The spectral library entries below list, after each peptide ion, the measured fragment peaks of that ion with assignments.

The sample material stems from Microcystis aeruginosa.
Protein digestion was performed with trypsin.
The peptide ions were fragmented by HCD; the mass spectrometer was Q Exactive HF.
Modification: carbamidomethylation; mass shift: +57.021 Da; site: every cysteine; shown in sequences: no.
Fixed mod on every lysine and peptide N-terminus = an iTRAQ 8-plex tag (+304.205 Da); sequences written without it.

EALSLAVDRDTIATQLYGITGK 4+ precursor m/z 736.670
<peaks>
101.071 (26) = imm(Q)
110.072 (9)
136.076 (100) = imm(Y)
139.087 (9)
141.093 (16)
141.103 (8)
143.100 (23)
143.117 (9)
145.100 (11)
145.110 (18)
147.109 (18)
155.081 (8)
160.088 (8)
163.111 (8)
175.119 (13)
201.183 (48)
203.183 (26)
205.190 (12)
215.139 (8) = int TI
219.193 (39)
221.194 (22)
223.201 (12)
230.112 (14) = int TQ
255.086 (10)
259.093 (13)
272.160 (13) = int ALS
305.210 (20) = whole tag
334.176 (8) = int LYG
344.202 (11)
400.743 (8)
418.294 (9)
434.253 (34) = b1
451.315 (38) = y1
505.287 (20) = b2
508.336 (69) = y2
609.384 (72) = y3
618.378 (15) = b3
687.393 (15) = b4-H2O
687.878 (14) = b10 2+
705.410 (17) = b4
722.472 (10) = y4
729.396 (9) = b11-H2O 2+
738.402 (52) = b11 2+
739.395 (10)
779.488 (35) = y5
780.942 (8)
785.933 (9) = b12-H2O 2+
794.943 (43) = b12 2+
818.489 (14) = b5
830.461 (49) = b13 2+
854.442 (8)
858.977 (10)
871.981 (40) = b14-H2O 2+
880.985 (23) = b14 2+
889.509 (23)
889.998 (8)
923.000 (9)
931.018 (16)
936.010 (22) = b15-H2O 2+
942.548 (18) = y6
945.016 (68) = b15 2+
988.057 (7)
1001.556 (19) = b16 2+
1111.589 (8) = b18 2+
</peaks>
Posterior probability: 0.99

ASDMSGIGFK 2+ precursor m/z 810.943
<peaks>
103.088 (4)
129.102 (6)
139.087 (12)
141.093 (28)
141.103 (6)
143.100 (43)
145.100 (20)
145.110 (30)
147.109 (35)
149.117 (13)
157.097 (6)
159.104 (13)
160.087 (4)
161.111 (18)
162.094 (4)
163.098 (10)
163.111 (10)
166.101 (6)
188.110 (8)
188.151 (4)
201.183 (100)
203.184 (56)
205.190 (28)
219.193 (47)
221.194 (27)
223.200 (11)
233.132 (5)
251.143 (3)
303.194 (4)
304.227 (9)
305.209 (20) = whole tag
348.252 (5) = a1
376.246 (46) = b1
418.295 (8)
433.270 (4)
435.284 (4) = a2
445.269 (7) = b2-H2O
451.315 (38) = y1
463.278 (10) = b2
468.274 (5)
560.298 (4) = b3-H2O
578.305 (52) = b3
598.384 (6) = y2
655.403 (21) = y3
681.360 (5)
709.343 (9) = b4
778.369 (5) = b5-H2O
780.459 (4)
796.371 (7) = b5
825.512 (4) = y5
835.385 (9) = b6-H2O
853.395 (23) = b6
912.541 (4) = y6
938.484 (8) = a7
966.489 (10) = b7
1023.506 (10) = b8
1043.581 (5) = y7
1142.571 (4) = a9
1170.569 (5) = b9
1245.637 (4) = y9
1298.674 (4)
1316.682 (20)
1319.737 (4)
1402.697 (5)
</peaks>
Posterior probability: 0.99